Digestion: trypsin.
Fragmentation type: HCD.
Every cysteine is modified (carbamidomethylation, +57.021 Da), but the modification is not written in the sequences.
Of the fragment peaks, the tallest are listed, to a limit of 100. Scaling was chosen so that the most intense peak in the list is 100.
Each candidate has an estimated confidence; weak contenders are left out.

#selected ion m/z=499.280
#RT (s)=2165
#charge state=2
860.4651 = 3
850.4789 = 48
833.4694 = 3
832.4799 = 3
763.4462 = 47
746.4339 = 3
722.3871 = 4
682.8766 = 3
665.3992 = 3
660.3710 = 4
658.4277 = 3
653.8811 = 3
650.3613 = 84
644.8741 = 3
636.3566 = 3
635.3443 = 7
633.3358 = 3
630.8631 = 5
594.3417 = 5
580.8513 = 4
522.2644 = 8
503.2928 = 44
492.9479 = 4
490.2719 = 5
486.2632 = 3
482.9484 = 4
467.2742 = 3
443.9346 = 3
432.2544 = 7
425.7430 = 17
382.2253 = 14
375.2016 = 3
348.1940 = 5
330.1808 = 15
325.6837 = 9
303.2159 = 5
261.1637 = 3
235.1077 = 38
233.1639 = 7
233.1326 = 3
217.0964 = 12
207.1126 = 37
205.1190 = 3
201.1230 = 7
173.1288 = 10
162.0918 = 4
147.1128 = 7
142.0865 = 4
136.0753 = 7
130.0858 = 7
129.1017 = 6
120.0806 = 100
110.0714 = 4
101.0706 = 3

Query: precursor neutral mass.
Subtract 1.00728 from the m/z and multiply the result by 2: 996.545 Da.

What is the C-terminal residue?
Lysine (K)

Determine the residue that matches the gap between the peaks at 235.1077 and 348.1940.
The residue matching the gap of 113.0863 is leucine or isoleucine (L/I), residue mass 113.0841.

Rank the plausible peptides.
FSLFAERK (confident, 99%)

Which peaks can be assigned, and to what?
120.08 F immonium | 129.10 y1-H2O | 130.09 y1-NH3 | 147.11 y1 | 173.13 internal-SL-CO | 201.12 internal-SL | 207.11 a2 | 217.10 b2-H2O | 235.11 b2 | 303.22 y2 | 325.68 y5++ | 330.18 b3-H2O | 348.19 b3 | 382.23 y6++ | 425.74 y7++ | 432.25 y3 | 486.26 y4-NH3 | 490.27 parent-H2O++ | 503.29 y4 | 633.34 y5-NH3 | 650.36 y5 | 763.45 y6 | 850.48 y7

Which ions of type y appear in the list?
y1, y2, y3, y4, y5, y6 and y7.

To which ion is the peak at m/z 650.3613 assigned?
The ion y5 gives the peak at m/z 650.3613; it corresponds to the last 5 residues (FAERK), charge 1+.

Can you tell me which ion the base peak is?
m/z 120.0806 is labelled F immonium, which refers to the immonium ion of phenylalanine.

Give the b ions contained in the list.
b2 and b3.